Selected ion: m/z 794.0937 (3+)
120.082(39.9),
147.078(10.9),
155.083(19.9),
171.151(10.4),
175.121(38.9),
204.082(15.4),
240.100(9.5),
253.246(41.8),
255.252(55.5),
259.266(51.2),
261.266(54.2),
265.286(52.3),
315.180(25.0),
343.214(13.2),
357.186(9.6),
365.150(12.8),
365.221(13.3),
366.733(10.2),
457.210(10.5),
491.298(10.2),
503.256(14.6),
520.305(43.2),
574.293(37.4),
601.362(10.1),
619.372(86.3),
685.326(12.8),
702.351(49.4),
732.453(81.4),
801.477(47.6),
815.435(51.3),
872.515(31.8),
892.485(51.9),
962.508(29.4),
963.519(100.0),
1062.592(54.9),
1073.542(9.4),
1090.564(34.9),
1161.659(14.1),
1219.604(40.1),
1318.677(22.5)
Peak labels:
175.121 y1 +R
503.256 y4 +EQA
574.293 y5 +A
702.351 y6 +Q
815.435 y7 +L
962.508 y8 +F
1090.564 y9 +Q
1219.604 y10 +E
1318.677 y11 +V
520.305 b2 +[TMTpro]-NT
619.372 b3 +V
732.453 b4 +L
892.485 b5 +C[Carbamidomethyl]
963.519 b6 +A
1062.592 b7 +V
1161.659 b8 +V
357.186 y3-17
685.326 y6-17
1073.542 y9-17
601.362 b3-18
120.082 F immonium
Candidate peptides:
1. [TMTpro]-NTVLC[Carbamidomethyl]AVVEQFLQAEQAR (99%)
Modified residues: a TMTpro tag on the N-terminus and carbamidomethylation on C5 | Elemental formula: C97[13C]7H171N27[15N]2O32S | Theoretical neutral mass: 2379.2541 Da | Explained intensity: 63% | Bonds covered: 14 of 17 | Neutral mass: 2379.259 Da

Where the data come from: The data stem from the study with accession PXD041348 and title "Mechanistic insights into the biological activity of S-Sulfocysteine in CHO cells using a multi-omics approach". Derived from Cricetulus griseus. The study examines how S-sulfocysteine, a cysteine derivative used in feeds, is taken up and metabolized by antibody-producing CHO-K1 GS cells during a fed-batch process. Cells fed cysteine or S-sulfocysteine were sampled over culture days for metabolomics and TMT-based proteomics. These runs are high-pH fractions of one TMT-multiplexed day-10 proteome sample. The sample: run type: fraction series; strain: CHO-K1 GS; material: cells; extract: tryptic peptides, high pH reversed-phase fraction; fraction: fraction 4. The protease used was trypsin. Which instrument? timsTOF Pro.